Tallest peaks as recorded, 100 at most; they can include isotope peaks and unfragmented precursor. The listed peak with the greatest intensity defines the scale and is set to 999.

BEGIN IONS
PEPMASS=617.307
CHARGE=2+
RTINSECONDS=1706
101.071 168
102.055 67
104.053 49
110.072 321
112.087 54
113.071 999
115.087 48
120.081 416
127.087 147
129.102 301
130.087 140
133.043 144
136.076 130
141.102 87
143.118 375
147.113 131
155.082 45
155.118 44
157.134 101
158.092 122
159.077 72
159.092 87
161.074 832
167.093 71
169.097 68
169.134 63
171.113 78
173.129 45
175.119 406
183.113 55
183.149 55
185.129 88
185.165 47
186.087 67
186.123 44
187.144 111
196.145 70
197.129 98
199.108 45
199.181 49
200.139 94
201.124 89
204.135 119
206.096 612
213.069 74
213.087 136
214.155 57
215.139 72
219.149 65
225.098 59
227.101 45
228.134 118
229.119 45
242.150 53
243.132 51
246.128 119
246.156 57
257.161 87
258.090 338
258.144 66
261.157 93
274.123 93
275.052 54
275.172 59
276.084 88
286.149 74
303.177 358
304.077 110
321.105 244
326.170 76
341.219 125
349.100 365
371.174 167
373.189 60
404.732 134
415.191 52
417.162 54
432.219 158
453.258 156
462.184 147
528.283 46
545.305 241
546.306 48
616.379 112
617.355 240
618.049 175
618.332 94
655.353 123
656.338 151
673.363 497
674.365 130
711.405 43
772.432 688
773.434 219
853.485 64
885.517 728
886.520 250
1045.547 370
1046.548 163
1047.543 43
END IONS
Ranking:
* [Carbamidomethyl]-MC[Carbamidomethyl]LVQIEGAR (0.85)
Molecular formula: C50H88N16O16S2 | Observed mass: 1232.599 Da
Fragment annotation:
175.119 y1
246.156 y2
303.177 y3
432.219 y4
545.305 y5
673.363 y6
772.432 y7
885.517 y8
1045.547 y9
349.100 b2
462.184 b3
158.092 y1-17
286.149 y3-17
415.191 y4-17
528.283 y5-17
655.353 y6-18
656.338 y6-17
161.074 a1
321.105 a2
341.219 internal LVQ
373.189 internal C[Carbamidomethyl]LV
101.071 imm(Q)
102.055 imm(E)
104.053 imm(M)
112.087 imm(R-17)
133.043 imm(C(cam))
546.306 y5 isotope
674.365 y6 isotope
773.434 y7 isotope
886.520 y8 isotope
1046.548 y9 isotope
1047.543 y9 2nd isotope

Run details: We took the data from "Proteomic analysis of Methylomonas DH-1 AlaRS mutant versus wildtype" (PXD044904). The sample comes from Methylomonas sp. The study asks why a single-point mutation (L219M) in alanyl-tRNA synthetase raises lactate tolerance in the methanotroph Methylomonas sp. DH-1. Whole-cell proteomes of strains carrying wild-type AlaRS or AlaRS L219M were compared under normal growth and lactate stress. The sample: strain: DH-1; material: cells; medium: nitrate mineral salts medium with 20% methane. Peptides were generated by digestion with trypsin. MS instrument: Q Exactive Plus | fragmentation: HCD.